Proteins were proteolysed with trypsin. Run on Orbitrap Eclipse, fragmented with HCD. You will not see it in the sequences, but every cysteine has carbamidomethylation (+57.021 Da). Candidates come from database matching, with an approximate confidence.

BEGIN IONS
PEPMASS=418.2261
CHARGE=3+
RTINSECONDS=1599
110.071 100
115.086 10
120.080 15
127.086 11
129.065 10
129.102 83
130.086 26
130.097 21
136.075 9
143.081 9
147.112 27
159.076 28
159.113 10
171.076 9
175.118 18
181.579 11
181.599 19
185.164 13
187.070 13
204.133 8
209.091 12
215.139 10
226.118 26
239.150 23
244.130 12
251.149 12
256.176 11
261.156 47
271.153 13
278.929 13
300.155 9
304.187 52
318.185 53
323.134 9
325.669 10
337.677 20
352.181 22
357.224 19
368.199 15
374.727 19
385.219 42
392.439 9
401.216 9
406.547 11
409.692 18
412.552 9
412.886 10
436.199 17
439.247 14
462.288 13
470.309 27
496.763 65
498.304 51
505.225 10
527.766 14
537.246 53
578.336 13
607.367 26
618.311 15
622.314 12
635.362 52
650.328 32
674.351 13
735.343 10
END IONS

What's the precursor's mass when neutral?
1251.656 Da = 3 × (m/z − 1.00728).

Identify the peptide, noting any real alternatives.
- VREIHLEN(deam)NK, probability 0.99

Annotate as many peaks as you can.
110.07 [imm(H)] | 120.08 [b2-NH3^2] | 129.10 [y1-H2O] | 130.09 [y1-NH3] | 147.11 [y1] | 239.15 [b2-NH3] | 244.13 [y2-NH3] | 251.15 [int(IH)] | 256.18 [b2] | 261.16 [y2] | 318.19 [b5^2] | 357.22 [a3] | 374.73 [b6^2] | 385.22 [b3] | 412.55 [p-NH3^3] | 412.89 [p-NH3^3 iso1] | 439.25 [b7^2] | 470.31 [a4] | 496.76 [b8^2] | 498.30 [b4] | 505.23 [y4] | 607.37 [a5] | 618.31 [y5] | 635.36 [b5]

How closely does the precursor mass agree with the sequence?
Calc. m/z 418.2263, error -0.5 ppm.